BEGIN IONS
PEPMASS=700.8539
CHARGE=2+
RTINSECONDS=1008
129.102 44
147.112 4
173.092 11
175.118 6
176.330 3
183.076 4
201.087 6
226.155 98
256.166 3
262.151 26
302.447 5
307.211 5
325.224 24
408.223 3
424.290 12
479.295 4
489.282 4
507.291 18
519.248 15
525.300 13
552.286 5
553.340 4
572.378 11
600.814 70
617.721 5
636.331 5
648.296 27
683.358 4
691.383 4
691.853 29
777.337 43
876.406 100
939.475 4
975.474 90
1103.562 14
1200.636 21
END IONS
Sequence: EAPKVVEEQESR
Reliability: 0.99
Monoisotopic mass: 1399.6943 Da | Neutral mass: 1399.693 Da | Stretches of unproven order: Q9-E10
Peak annotations: 876.41 (y7) | 226.16 (internal-PK) | 975.47 (y8) | 600.81 (y10^2) | 777.34 (y6) | 691.85 (prec-H2O^2) | 648.30 (y5) | 262.15 (y2) | 325.22 (internal-PKV) | 1200.64 (y10) | 507.29 (b5-H2O) | 519.25 (y4) | 1103.56 (y9) | 525.30 (b5) | 424.29 (internal-PKVV) | 173.09 (a2) | 201.09 (b2) | 175.12 (y1) | 552.29 (y9^2) | 636.33 (y11^2) | 183.08 (b2-H2O) | 408.22 (b4-H2O)

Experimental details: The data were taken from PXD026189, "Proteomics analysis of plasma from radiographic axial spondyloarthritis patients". The sample was sourced from Homo sapiens. Sample conditions: material: depleted plasma; time: baseline; treatment: none (pre-treatment); clinical group: axial spondyloarthritis, responder. The digest was prepared with trypsin. Instrument | Q Exactive HF.